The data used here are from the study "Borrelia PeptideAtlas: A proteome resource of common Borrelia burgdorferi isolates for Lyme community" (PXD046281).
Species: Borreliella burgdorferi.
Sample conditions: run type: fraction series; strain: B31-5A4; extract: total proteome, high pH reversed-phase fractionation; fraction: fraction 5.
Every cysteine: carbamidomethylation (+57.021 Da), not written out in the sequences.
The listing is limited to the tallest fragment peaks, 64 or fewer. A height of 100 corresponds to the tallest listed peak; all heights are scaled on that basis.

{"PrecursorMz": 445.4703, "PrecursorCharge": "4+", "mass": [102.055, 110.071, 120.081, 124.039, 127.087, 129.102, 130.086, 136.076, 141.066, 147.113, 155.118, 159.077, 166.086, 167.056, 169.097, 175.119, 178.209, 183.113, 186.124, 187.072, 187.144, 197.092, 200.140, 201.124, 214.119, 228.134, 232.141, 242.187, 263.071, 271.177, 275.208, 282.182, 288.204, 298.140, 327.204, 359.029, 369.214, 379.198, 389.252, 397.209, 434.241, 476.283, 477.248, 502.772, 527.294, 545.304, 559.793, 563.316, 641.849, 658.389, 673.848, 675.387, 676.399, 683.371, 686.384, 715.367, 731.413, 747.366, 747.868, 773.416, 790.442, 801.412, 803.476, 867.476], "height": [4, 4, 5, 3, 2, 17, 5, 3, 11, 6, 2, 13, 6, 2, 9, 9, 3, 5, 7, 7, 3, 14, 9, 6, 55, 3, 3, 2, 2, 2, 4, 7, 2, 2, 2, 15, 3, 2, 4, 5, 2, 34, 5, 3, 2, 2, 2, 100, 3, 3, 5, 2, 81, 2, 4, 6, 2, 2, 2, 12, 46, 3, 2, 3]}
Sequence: unidentified